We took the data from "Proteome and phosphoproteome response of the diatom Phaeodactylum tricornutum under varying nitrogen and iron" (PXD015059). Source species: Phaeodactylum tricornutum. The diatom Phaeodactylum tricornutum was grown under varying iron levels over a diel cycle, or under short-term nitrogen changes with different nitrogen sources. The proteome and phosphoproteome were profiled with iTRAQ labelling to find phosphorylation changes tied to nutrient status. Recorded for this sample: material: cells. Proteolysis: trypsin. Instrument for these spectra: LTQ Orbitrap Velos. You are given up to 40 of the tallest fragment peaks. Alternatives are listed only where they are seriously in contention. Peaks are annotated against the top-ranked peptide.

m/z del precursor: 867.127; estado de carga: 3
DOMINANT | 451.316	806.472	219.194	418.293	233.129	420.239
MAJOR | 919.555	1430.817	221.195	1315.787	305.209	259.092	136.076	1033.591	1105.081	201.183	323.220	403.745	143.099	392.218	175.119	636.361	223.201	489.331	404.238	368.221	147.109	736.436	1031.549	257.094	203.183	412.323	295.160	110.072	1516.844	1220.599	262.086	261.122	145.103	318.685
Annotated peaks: {"295.16": "y2", "392.22": "y3", "418.29": "b1", "489.33": "b2", "636.36": "b3", "806.47": "b5", "919.56": "b6", "1033.59": "b8", "262.09": "internal GGM(ox)", "110.07": "H immonium", "136.08": "Y immonium", "305.21": "whole tag"}
Sequences that fit: {"(itraq8)-LAM(ox)VAIGGM(ox)VTGSAITGHGFPYL": "90%"}
Modified residues: an iTRAQ 8-plex tag on the N-terminus, oxidation on M3 and oxidation on M9
Monoisotopic mass: 2598.3493 Da
Intensity explained: 32%
From protein: Uncharacterized protein (PTTT1_LOCUS15981, A0A8J9SJA6)
Residues: 118-140
Taxon: Phaeodactylum tricornutum
Order not fixed by the main ion series: V4-A5, M9-F20, Y22-L23